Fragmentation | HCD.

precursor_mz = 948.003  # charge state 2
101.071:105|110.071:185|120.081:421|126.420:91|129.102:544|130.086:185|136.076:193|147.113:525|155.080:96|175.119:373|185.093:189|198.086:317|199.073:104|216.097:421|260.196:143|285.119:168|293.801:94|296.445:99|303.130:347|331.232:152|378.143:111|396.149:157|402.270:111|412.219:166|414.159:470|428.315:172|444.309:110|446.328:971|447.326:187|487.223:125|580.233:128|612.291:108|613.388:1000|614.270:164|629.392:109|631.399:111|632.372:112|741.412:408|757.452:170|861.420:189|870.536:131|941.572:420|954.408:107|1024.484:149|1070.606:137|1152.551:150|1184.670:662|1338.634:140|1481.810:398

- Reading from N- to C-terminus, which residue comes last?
  It is lysine (K).

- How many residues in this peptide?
  Number of residues: 18.

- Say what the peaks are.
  {"147.113": "y1", "260.196": "y2", "331.232": "y3", "402.270": "y4", "629.392": "y6", "757.452": "y7", "870.536": "y8", "941.572": "y9", "1070.606": "y10", "1184.670": "y11", "1481.810": "y14", "741.412": "y14++", "199.073": "b2", "414.159": "b4", "954.408": "b9", "129.102": "y1-H2O", "130.086": "y1-NH3", "396.149": "b4-H2O", "580.233": "b6-H2O", "285.119": "SSQ-H2O internal", "303.130": "SSQ internal", "412.219": "PSLN internal", "612.291": "PSLNEA internal", "101.071": "imm Q"}

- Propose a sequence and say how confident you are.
  (-17.03)-QSSQPSLNEAIQNLAAIK
Match probability: 90%

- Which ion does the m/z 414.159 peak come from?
  What appears at m/z 414.159 is b4, namely the first 4 residues (QSSQ), charge 1+.

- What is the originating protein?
  Glycine N-acyltransferase (GLYAT, Q6IB77), residues 105 to 122.

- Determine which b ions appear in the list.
  b2, b4 and b9.